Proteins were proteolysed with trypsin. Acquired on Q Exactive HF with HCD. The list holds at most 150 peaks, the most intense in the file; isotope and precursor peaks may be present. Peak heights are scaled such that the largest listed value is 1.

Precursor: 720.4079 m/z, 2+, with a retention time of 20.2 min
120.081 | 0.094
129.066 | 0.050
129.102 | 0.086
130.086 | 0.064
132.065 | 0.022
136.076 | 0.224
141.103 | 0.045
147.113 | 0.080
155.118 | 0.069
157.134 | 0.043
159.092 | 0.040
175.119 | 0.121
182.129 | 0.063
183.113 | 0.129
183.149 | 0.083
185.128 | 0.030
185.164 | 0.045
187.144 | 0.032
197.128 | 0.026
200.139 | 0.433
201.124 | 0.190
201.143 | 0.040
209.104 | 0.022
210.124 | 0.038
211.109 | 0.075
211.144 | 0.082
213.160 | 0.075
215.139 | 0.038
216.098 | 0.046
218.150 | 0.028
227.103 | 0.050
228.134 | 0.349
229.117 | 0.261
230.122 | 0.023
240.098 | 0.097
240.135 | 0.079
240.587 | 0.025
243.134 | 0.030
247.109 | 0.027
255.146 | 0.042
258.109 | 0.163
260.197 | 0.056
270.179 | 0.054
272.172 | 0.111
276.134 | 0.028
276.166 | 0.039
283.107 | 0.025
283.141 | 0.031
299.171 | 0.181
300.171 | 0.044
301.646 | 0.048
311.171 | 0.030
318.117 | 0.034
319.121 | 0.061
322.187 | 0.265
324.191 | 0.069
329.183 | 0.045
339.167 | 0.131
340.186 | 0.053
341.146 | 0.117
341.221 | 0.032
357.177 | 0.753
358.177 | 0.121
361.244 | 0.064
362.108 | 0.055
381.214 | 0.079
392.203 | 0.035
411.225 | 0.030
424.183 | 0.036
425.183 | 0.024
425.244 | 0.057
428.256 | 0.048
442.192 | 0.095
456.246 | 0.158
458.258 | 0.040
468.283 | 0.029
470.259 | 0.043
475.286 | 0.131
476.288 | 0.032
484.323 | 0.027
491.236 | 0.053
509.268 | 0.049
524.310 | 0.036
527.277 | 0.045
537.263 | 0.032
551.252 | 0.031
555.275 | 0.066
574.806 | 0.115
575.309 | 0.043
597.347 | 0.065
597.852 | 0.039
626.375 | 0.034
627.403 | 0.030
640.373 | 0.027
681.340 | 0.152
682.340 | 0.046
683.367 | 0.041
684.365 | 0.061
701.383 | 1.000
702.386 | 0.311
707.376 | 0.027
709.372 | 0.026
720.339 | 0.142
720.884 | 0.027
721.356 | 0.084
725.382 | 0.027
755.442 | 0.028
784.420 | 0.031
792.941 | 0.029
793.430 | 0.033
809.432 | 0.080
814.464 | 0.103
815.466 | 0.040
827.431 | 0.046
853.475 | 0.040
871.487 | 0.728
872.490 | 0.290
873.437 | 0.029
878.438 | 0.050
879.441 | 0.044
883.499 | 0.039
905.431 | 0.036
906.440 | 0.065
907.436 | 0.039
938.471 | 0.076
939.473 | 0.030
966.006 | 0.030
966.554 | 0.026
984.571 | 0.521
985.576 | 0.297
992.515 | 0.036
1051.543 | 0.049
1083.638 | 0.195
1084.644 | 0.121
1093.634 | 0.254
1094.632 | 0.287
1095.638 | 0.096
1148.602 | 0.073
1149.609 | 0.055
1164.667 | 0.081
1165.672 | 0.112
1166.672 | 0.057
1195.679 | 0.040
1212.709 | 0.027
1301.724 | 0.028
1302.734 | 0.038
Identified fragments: {"147.11": "y1 +K", "260.20": "y2 +L", "361.24": "y3 +T", "475.29": "y4 +N", "701.38": "y6 +PE", "814.46": "y7 +L", "871.49": "y8 +G", "984.57": "y9 +L", "1083.64": "y10 +V", "229.12": "b2 +VE", "357.18": "b3 +Q", "456.25": "b4 +V", "129.10": "y1-H2O", "130.09": "y1-NH3", "458.26": "y4-NH3", "683.37": "y6-H2O", "853.48": "y8-H2O", "966.55": "y9-H2O", "597.35": "y11-H2O 2+", "211.11": "b2-H2O", "339.17": "b3-H2O", "201.12": "a2", "329.18": "a3", "183.15": "internal-LP-CO", "185.16": "internal-VL-CO", "187.14": "internal-TL-CO", "197.13": "internal-TL-H2O", "200.14": "internal-QV-CO", "211.14": "internal-LP", "213.16": "internal-VL", "215.14": "internal-TL", "216.10": "internal-NT", "227.10": "internal-PE", "228.13": "internal-QV", "240.10": "internal-EQ-H2O", "258.11": "internal-EQ", "270.18": "internal-VLG", "340.19": "internal-LPE", "341.15": "internal-PEN", "341.22": "internal-QVL", "442.19": "internal-PENT", "470.26": "internal-EQVL", "555.28": "internal-PENTL", "201.14": "internal-QV-CO isotope", "230.12": "b2 isotope", "358.18": "b3 isotope", "476.29": "y4 isotope", "597.85": "y11-H2O 2+ isotope", "702.39": "y6 isotope", "815.47": "y7 isotope", "872.49": "y8 isotope", "985.58": "y9 isotope", "1084.64": "y10 isotope"}
Suggested sequence: VEQVLGLPENTLK
Posterior probability: 99%
PTMs: none
Calculated monoisotopic mass: 1438.8031 Da
Precursor mass error: -1.3 ppm
Bond coverage: 10 of 12
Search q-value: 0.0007
Order not fixed by the main ion series: V1-E2, P8-E9